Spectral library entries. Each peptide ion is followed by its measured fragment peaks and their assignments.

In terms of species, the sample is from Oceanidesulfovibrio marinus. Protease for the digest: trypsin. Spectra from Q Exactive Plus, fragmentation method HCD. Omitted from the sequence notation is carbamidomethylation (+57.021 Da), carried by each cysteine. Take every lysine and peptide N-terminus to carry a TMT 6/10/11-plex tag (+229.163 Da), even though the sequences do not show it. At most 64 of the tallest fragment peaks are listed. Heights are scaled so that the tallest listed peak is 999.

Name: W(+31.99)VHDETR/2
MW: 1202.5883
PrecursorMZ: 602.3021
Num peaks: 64
110.0713 139 Imm-H
112.0870 59 Imm-R-NH3
113.0710 67
120.0809 94
141.0656 234
157.1083 53 y1-H2O
158.0444 142
158.0920 114 y1-NH3
175.1186 409 y1
198.0875 89
215.0656 92
215.1135 54
220.2702 101
220.2838 89
230.1699 208 whole tag
232.1400 56
255.1075 59
273.2119 58
276.1660 359 y2
280.0924 56
301.2431 50
312.1289 64
327.1288 172
329.2373 52
355.1235 155
360.1981 54
384.1503 356
394.1347 65
400.3110 76
405.2083 218 y3
412.1453 402
417.2193 79
448.2378 259 b1
469.1664 130
474.2404 166
495.2301 112
513.2518 352
523.7408 246
526.1884 153
531.2621 439
547.3076 60 b2
552.2516 106
564.7442 55
569.8112 999
573.7496 145
593.2506 285
593.2969 72 parent-H2O++
626.3687 199
645.2626 68
673.2593 64
678.3298 190
690.3677 72
735.3527 201
756.3604 177 y6
792.3735 537
799.3941 115 b4
831.4435 75
849.3948 221
906.4168 122
916.4031 124
928.4338 72 b5
972.4260 60
1045.4785 92
1046.4779 107
Chance of being right: 90%

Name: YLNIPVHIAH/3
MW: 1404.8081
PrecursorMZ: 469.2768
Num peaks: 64
102.0555 15
110.0714 365 Imm-H
110.0756 16
120.0807 47
138.0661 36 y1-H2O
156.0765 271 y1
169.1332 155 internal-PV-CO
175.1188 39
184.0970 26
197.1283 47 internal-PV
209.1032 18 y2-H2O
220.6381 45
220.6517 34
223.1547 72 internal-HI-CO
227.1135 227 y2
228.1343 17 internal-LN
230.1698 87 whole tag
237.1341 56 internal-VH
239.1316 119 y4++
247.1296 16
251.1496 94 internal-HI
263.1384 44
265.1288 35
288.6654 15 y5++
304.1765 67
310.6837 16
322.1867 71 y3-H2O
334.1865 194 internal-PVH
337.1918 174 y6++
340.1971 96 y3
344.7148 30
350.1816 28
350.2178 52 internal-VHI
365.2375 39 a1
376.2750 34
378.2127 84
393.2325 252 b1
405.2239 28
414.2910 28
419.2759 36
421.2562 33 internal-VHIA
447.2709 109 internal-IPVH
449.2495 60
477.2559 203 y4
478.3224 27 a2
490.3135 43
505.3148 17
506.3169 323 b2
518.3079 149 internal-PVHIA
519.8193 15
533.8173 20 b7++
561.3594 21
576.3245 61 y5
586.3078 17
587.3212 30
592.3654 91 a3
619.3552 37
620.3597 999 b3
664.3851 14
673.3774 198 y6
674.3726 58
705.4478 70 a4
733.4436 162 b4
929.5638 34 b6
Chance of being right: 99%